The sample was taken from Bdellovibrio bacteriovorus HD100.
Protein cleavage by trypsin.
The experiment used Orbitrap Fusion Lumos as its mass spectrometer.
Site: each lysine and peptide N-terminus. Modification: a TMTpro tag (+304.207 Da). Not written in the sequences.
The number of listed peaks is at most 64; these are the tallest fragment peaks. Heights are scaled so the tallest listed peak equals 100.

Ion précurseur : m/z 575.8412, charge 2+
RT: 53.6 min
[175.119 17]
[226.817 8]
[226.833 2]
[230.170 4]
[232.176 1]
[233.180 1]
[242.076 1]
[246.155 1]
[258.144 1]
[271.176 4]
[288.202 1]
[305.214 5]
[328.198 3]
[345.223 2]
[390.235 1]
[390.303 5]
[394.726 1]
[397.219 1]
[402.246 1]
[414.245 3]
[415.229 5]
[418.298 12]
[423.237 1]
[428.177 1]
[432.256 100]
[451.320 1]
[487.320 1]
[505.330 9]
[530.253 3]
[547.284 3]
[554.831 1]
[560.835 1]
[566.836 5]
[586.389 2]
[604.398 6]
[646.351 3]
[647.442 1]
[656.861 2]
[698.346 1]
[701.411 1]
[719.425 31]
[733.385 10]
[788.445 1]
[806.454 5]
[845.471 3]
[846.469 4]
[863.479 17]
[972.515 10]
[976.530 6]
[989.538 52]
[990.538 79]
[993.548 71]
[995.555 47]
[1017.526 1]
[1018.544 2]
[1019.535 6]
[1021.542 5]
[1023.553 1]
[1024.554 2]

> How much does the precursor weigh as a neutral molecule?
Neutral mass = 2 × (m/z − 1.00728) = 1149.668 Da.

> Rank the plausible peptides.
LSVDSGLR (99%)

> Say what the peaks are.
y1 at 175.12 | int(SGL) at 258.14 | y2-NH3 at 271.18 | y2 at 288.20 | tag ion at 305.21 | y3-NH3 at 328.20 | y3 at 345.22 | a1 at 390.30 | y4-H2O at 414.25 | y4-NH3 at 415.23 | b1 at 418.30 | y4 at 432.26 | b2-H2O at 487.32 | b2 at 505.33 | y5-NH3 at 530.25 | y5 at 547.28 | precursor-H2O(2+) at 566.84 | b3-H2O at 586.39 | b3 at 604.40 | y6 at 646.35 | b4-H2O at 701.41 | b4 at 719.43 | y7 at 733.39 | b5-H2O at 788.45 | b5 at 806.45 | b6-H2O at 845.47 | b6 at 863.48

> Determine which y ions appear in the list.
y1, y2, y3, y4, y5, y6 and y7.

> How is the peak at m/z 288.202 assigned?
The annotation at m/z 288.202 is y2, which stands for the last 2 residues (LR), charge 1+.